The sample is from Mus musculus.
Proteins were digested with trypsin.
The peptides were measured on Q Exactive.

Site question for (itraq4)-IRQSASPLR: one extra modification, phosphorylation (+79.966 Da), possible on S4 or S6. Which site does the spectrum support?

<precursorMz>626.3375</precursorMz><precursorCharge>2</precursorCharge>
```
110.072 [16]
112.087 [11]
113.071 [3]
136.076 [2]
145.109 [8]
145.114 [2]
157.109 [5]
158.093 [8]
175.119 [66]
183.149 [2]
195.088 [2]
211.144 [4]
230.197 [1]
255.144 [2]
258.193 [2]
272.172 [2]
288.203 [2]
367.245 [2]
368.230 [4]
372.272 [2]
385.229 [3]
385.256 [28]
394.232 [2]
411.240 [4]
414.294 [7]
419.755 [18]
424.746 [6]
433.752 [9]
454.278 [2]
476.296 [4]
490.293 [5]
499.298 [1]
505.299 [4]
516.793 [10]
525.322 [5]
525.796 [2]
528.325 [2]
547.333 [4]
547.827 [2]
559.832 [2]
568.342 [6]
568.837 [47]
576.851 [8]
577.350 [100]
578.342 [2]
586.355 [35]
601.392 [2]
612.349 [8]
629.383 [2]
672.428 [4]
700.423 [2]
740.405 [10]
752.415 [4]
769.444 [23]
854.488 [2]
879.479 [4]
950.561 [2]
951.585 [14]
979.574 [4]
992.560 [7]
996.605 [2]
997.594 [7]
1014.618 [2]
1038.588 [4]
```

Site: S6. Peptide: (itraq4)-IRQSAS(ph)PLR. What is seen for b4 at 629.383 and b5 at 700.423 fits S6 and does not fit S4.

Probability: 99%
Peak annotations: 112.09 = imm(R-NH3), 145.11 = cleaved tag, 157.11 = y1-H2O, 158.09 = y1-NH3, 175.12 = y1, 183.15 = PL-CO internal, 211.14 = PL internal, 230.20 = a1, 258.19 = b1, 288.20 = y2, 367.25 = y3-H2O, 368.23 = y3-NH3, 385.23 = b6-H3PO4++, 385.26 = y3, 414.29 = b2, 433.75 = b7-H3PO4++, 454.28 = y4-H3PO4, 490.29 = b8-H3PO4++, 525.32 = b3-NH3, 577.35 = parent-H3PO4++, 601.39 = a4, 629.38 = b4, 672.43 = a5, 700.42 = b5, 740.41 = y7-H3PO4, 769.44 = b6-H3PO4, 979.57 = b8-H3PO4